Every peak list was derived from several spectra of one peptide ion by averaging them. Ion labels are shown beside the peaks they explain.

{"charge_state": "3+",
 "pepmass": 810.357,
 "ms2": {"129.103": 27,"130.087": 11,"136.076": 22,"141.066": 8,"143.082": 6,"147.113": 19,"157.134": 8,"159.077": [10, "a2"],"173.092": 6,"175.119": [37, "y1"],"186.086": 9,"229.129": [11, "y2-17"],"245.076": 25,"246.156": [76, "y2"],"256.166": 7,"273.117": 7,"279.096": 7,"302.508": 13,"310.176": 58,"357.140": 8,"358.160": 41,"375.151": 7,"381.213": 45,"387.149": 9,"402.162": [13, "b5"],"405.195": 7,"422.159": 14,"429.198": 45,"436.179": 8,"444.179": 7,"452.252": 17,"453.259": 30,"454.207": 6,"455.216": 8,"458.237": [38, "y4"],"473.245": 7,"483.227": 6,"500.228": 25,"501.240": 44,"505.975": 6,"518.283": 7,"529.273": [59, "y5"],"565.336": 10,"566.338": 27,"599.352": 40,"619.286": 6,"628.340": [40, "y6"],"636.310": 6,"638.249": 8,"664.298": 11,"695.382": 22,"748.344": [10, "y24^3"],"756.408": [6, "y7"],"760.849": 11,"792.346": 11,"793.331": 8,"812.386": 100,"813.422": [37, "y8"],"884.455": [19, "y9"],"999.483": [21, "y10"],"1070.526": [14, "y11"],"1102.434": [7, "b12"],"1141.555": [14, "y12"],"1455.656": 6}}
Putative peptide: ADSGAQSNN[Deamidated]GQAN[Deamidated]AAADAGQVAPDAR [weak, 60%]; or ADSGAQSN[Deamidated]N[Deamidated]GQANAAADAGQVAPDAR [very weak, 25%]; or ADSGAQSN[Deamidated]NGQAN[Deamidated]AAADAGQVAPDAR [very weak, 15%]
Same sequence; the site is what is uncertain.

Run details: Biological source: Escherichia coli. Fragmented by HCD.